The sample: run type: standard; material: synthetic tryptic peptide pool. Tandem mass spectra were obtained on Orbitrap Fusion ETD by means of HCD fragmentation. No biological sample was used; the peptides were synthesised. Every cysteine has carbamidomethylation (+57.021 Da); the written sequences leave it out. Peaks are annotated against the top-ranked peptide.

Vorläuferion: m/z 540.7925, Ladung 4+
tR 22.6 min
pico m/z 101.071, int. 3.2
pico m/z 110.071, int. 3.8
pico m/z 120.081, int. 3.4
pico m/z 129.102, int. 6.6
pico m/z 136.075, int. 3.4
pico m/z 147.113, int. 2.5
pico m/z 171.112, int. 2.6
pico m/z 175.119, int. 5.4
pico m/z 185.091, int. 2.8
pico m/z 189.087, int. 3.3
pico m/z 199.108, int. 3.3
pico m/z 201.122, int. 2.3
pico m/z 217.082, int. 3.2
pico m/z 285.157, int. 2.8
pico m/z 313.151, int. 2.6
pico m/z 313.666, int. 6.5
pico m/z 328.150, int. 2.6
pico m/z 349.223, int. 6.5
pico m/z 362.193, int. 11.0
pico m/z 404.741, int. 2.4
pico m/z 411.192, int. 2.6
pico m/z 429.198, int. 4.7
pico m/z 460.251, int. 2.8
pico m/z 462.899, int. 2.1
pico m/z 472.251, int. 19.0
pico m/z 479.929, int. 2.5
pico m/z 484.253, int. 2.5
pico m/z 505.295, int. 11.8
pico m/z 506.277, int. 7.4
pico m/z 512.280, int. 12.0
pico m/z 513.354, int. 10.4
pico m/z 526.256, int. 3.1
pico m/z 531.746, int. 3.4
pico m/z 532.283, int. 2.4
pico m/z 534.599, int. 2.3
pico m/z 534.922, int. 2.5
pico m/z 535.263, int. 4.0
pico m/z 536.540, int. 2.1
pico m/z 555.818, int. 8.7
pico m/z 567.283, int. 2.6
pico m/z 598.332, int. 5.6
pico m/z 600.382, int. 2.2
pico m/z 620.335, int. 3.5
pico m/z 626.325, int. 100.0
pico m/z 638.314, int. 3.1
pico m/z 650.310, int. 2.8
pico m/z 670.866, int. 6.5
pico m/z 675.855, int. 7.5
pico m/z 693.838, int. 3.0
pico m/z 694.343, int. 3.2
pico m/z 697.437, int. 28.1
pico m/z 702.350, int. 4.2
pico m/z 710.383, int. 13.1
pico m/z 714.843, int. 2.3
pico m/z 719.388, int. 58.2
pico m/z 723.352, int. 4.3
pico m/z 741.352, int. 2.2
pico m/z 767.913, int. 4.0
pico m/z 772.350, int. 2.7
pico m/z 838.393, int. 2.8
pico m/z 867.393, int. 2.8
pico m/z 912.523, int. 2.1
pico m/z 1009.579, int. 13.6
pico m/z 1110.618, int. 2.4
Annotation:
  101.071 imm. Q
  129.102 y1-H2O
  147.113 y1
  171.112 int(PT-CO)
  185.091 int(PS)
  199.108 int(PT)
  285.157 b5²⁺
  313.151 int(PSQ)
  313.666 b6²⁺
  328.150 int(PTE)
  349.223 y6²⁺
  362.193 b7²⁺
  404.741 y7-NH3²⁺
  429.198 int(PTET)
  472.251 b4
  479.929 y13³⁺
  505.295 y9²⁺
  512.280 y14³⁺
  526.256 int(PPTET)
  555.818 y10²⁺
  567.283 b11-H2O²⁺
  598.332 a6
  620.335 y11²⁺
  626.325 b6
  670.866 y12²⁺
  697.437 y6
  710.383 y13-H2O²⁺
  719.388 y13²⁺
  767.913 y14²⁺
  912.523 y8
  1009.579 y9
  1110.618 y10
Proposed sequence: LRSDPGPPTETPSQRPSPLK (very high, 98%)
Modifications: none
Chemical formula: C93H154N28O31
Theoretical neutral mass: 2159.1335 Da
Precursor error: +3.4 ppm
Intensity explained: 76%
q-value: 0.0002
Measured neutral mass: 2159.141 Da
Residues whose order the peaks leave open: L1-D4, S13-Q14, R15-L19